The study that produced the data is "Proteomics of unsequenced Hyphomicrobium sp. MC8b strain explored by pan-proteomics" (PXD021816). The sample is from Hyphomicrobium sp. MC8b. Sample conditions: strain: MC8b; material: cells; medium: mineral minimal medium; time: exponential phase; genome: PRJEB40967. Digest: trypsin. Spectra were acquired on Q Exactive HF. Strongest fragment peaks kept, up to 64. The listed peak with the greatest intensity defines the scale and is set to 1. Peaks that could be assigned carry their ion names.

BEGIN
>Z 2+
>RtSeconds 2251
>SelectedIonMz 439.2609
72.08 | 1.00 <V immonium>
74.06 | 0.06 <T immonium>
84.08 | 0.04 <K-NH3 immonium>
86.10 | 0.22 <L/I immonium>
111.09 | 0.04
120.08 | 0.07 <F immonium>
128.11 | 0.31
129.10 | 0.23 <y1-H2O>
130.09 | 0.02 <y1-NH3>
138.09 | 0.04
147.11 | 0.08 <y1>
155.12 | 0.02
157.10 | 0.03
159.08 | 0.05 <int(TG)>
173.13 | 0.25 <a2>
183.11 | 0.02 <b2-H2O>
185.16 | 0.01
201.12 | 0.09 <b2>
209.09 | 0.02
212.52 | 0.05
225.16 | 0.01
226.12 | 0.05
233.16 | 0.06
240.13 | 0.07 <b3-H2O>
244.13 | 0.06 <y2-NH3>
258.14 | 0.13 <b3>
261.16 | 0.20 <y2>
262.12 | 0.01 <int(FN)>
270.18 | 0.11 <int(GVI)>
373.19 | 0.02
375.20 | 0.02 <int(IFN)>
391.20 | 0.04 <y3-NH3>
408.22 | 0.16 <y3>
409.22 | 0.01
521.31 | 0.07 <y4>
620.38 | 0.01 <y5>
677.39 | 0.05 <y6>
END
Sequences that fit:
1. VTGVIFNK, very high
Molecular formula: C41H68N10O11
Intensity explained: 82%
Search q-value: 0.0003